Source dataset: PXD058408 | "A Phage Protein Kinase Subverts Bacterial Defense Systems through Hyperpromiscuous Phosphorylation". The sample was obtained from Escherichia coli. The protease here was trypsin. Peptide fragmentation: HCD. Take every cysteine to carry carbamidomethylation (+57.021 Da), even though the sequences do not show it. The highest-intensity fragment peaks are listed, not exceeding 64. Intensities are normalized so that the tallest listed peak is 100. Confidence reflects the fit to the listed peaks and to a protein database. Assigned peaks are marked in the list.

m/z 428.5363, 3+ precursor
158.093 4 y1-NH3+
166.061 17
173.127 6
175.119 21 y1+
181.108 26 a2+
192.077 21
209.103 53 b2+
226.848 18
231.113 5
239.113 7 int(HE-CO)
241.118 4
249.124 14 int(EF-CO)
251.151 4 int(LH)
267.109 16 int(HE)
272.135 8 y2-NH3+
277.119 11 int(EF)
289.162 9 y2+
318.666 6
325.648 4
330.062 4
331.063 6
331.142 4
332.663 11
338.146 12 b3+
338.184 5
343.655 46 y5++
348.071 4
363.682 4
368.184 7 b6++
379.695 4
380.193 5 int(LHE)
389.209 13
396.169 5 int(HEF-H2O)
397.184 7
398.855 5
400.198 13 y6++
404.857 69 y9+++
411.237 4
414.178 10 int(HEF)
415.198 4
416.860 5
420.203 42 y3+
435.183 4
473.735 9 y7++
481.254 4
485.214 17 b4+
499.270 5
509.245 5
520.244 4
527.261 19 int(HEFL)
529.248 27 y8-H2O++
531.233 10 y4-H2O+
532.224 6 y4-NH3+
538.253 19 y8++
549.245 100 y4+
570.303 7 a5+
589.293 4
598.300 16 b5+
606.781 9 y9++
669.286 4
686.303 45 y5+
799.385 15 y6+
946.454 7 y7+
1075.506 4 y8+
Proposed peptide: AHEFLHEMNR (confident, 99%)
Molecular formula: C55H82N18O16S
Calculated mass: 1282.5877 Da
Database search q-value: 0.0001
Protein's organism: Escherichia coli
Measured neutral mass: 1282.587 Da
Order not shown by the fragments: none